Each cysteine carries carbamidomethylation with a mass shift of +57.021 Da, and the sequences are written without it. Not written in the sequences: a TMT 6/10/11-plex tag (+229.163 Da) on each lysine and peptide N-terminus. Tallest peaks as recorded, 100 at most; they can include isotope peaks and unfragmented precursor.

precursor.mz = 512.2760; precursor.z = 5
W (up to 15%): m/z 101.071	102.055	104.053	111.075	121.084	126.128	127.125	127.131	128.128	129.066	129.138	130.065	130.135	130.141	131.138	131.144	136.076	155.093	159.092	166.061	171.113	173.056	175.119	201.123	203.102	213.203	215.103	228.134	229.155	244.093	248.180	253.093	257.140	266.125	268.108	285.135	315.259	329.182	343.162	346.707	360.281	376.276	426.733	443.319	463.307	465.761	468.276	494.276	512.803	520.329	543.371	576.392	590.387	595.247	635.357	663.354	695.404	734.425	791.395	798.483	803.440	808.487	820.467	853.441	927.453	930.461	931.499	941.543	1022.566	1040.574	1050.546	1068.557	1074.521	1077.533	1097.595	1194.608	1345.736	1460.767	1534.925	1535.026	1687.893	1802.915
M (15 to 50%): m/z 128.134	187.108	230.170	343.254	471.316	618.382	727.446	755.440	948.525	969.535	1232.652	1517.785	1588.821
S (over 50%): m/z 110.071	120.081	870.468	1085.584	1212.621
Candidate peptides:
- LQFHDVAGDIFHQQCKR (prob. 99%)
Mods: only the fixed ones | Molecular formula: C108[13C]8H179N31[15N]2O30S | Calculated monoisotopic mass: 2556.3425 Da | Precursor error: +0.4 ppm | Bonds covered: 15 of 16 | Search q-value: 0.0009 | Residues whose order the peaks leave open: C15-K16
Peak annotations:
- imm Q, 101.071
- imm H, 110.071
- imm H M+1, 111.075
- imm F, 120.081
- imm F M+1, 121.084
- reporter, 126.128
- reporter, 127.125
- reporter, 127.131
- reporter, 128.128
- reporter, 128.134
- int AG, 129.066
- reporter, 129.138
- reporter, 130.135
- reporter, 130.141
- reporter, 131.138
- reporter, 131.144
- int VA, 171.113
- int GD, 173.056
- y1, 175.119
- int DV-28, 187.108
- int DV, 215.103
- int VAG, 228.134
- cleaved tag, 230.170
- int AGD, 244.093
- int HD, 253.093
- int FH-28, 257.140
- int HQ, 266.125
- int FH, 285.135
- a1, 315.259
- int DVAG, 343.162
- b1, 343.254
- y3(2+), 346.707
- b5-18(2+), 426.733
- a2, 443.319
- b2, 471.316
- a3, 590.387
- b3, 618.382
- b10(2+), 663.354
- a4, 727.446
- b4, 755.440
- y4-17, 803.440
- y4, 820.467
- b5-17, 853.441
- b5, 870.468
- y5-17, 931.499
- a6, 941.543
- y5, 948.525
- b6, 969.535
- b7-18, 1022.566
- b7, 1040.574
- y6-17, 1068.557
- y6, 1085.584
- b8, 1097.595
- b9-18, 1194.608
- b9, 1212.621
- y7, 1232.652
- y8, 1345.736
- y9, 1460.767
- y10, 1517.785
- y11, 1588.821
- y12, 1687.893
- y13, 1802.915

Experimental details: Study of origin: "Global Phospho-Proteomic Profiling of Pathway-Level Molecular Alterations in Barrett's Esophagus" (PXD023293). The sample analysed here came from Homo sapiens. Sample details: material: esophageal biopsy; multiplexed: Barrett's esophagus, paired adjacent normal and non-Barrett's control biopsies. Digestion was done with trypsin. MS instrument: Q Exactive HF-X. Note that fragments of known charge are reported as if singly charged.